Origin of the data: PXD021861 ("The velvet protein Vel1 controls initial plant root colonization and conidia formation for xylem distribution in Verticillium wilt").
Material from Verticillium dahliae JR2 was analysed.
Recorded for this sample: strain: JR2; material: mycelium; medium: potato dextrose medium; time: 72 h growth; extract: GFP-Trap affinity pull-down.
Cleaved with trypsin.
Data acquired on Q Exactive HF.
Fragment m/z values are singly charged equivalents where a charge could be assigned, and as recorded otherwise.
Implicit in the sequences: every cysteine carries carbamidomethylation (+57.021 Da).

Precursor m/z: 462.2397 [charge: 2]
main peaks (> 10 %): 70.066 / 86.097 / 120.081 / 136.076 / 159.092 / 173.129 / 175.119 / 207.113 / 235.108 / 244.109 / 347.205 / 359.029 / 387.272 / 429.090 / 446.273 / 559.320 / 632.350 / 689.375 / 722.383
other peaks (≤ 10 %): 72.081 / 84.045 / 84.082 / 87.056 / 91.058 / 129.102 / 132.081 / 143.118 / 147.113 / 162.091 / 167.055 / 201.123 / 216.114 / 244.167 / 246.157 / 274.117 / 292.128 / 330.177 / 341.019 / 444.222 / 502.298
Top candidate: SFGWVTAR
Assignment confidence: 99%
Other possibilities: none
Modified residues: none
Molecular formula: C43H62N12O11
Theoretical neutral mass: 922.4661 Da
Explained intensity: 61%
Backbone bonds with an ion: 6 of 7
Neutral mass: 922.465 Da
Peak annotations:
72.081,imm(V)
120.081,imm(F)
159.092,imm(W)
173.129,internal VT-CO
175.119,y1
201.123,internal VT
207.113,a2
216.114,internal GW-CO
235.108,b2
244.109,internal GW
246.157,y2
274.117,b3-H2O
292.128,b3
330.177,y3-NH3
347.205,y3
444.222,internal GWVT
446.273,y4
632.350,y5
689.375,y6